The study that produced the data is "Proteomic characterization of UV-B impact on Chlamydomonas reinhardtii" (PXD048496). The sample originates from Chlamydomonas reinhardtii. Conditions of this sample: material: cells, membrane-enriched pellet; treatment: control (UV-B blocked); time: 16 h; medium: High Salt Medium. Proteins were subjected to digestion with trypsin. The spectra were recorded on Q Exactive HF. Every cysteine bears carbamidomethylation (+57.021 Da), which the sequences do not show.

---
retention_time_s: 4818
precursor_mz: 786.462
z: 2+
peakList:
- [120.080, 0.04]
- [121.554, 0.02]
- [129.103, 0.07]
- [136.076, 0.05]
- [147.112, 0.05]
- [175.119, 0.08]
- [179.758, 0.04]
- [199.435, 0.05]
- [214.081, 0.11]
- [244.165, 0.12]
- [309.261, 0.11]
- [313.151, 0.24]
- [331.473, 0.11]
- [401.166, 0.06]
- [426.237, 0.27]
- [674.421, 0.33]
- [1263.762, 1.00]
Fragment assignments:
  426.24 b4
  313.15 b3
  244.17 y2
  214.08 b2
  129.10 y1-H2O
  136.08 imm. Y
  147.11 y1
Best match: [Formyl]-NAVLAINSIYKLPK
Chance of being right: 0.40
Other contenders: none in contention
Neutral mass: 1570.909 Da